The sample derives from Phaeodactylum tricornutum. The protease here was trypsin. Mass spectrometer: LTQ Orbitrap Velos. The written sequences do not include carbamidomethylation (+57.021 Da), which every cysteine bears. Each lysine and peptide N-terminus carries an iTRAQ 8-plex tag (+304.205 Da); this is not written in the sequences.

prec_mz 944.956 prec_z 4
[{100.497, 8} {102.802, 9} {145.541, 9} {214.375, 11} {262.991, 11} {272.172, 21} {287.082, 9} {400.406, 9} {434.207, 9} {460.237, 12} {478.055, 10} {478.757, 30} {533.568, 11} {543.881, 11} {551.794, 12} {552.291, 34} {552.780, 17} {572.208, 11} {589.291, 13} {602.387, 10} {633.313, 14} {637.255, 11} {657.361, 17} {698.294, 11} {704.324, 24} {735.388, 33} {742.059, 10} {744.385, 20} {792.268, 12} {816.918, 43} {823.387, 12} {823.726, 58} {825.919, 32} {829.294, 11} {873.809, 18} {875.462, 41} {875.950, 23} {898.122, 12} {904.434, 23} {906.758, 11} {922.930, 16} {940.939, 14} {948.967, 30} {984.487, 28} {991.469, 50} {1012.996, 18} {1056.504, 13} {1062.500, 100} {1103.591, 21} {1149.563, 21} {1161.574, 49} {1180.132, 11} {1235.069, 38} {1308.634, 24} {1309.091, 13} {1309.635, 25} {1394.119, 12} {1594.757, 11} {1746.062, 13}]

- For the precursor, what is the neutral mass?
  A neutral mass of 3775.795 Da follows from (m/z − 1.00728) × 4.

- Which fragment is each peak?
  272.172 = y2 +PR, 589.291 = y5 +EST, 704.324 = y6 +D, 904.434 = y8 +SI, 991.469 = y9 +S, 1062.500 = y10 +A, 1161.574 = y11 +V, 1308.634 = y12 +F, 1594.757 = y15 +DNG, 940.939 = y19++, 478.757 = b6++, 1103.591 = b7 +F, 552.291 = b7++, 657.361 = b9++ +PL, 744.385 = b11++ +SS, 825.919 = b12++ +Y, 875.462 = b13++ +V, 948.967 = b14++ +M(+15.99), 984.487 = b15++ +A, 1012.996 = b16++ +G, 1056.504 = b17++ +S, 1149.563 = b19++ +AD, 1235.069 = b21++ +NG, 735.388 = b11-H2O++, 816.918 = b12-H2O++, 1309.635 = y12 isotope

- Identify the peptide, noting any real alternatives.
  1. NTGHLEFPLSSYVM(+15.99)AGSADNGFVASSIDESTPR (prob. 99%)

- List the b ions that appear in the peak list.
  b6, b7, b9, b11, b12, b13, b14, b15, b16, b17, b19 and b21.

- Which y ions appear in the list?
  y2, y5, y6, y8, y9, y10, y11, y12, y15 and y19.

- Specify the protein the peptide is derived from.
  Uncharacterized protein (PTTT1_LOCUS37578, A0A8J9SBM9), residues 115 to 147.